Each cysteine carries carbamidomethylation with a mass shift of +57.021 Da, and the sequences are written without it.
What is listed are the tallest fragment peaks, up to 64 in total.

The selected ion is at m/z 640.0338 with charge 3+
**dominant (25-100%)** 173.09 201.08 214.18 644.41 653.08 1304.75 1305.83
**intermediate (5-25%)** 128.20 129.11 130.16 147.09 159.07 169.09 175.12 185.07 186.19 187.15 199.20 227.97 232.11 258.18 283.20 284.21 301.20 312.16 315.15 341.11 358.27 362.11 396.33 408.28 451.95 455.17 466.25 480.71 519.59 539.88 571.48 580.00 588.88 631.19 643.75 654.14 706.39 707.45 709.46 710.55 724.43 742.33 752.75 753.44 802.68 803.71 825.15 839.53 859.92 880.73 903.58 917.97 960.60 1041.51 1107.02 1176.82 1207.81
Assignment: TVNVSIPTILRPHTGGQK, probability 99%
Calculated monoisotopic mass: 1917.0796 Da
Mass error: -0.0 ppm
Share of listed intensity explained: 48%
Cleavages seen: 8 of 17
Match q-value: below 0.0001
Precursor neutral mass: 1917.080 Da
Matched peaks: y1 = 147.09, y7 = 724.43, y11 = 1207.81, y12 = 1304.75, y12++ = 653.08, y13++ = 709.46, y14++ = 752.75, y15++ = 802.68, y16++ = 859.92, b2 = 201.08, b3 = 315.15, y1-H2O = 129.11, y1-NH3 = 130.16, y2-NH3 = 258.18, b4-H2O = 396.33, b11-H2O++ = 588.88, a2 = 173.09, y12 13C = 1305.83

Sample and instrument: The biological source of the sample is Mycolicibacterium smegmatis. The sample: material: whole cells; medium: Middlebrook 7H9; time: mid-exponential phase (OD600 0.8); genotype: nagA deletion mutant. Digestion was done with trypsin. The instrument was Orbitrap Fusion. The fragment scans are low resolution (about ±0.5 m/z).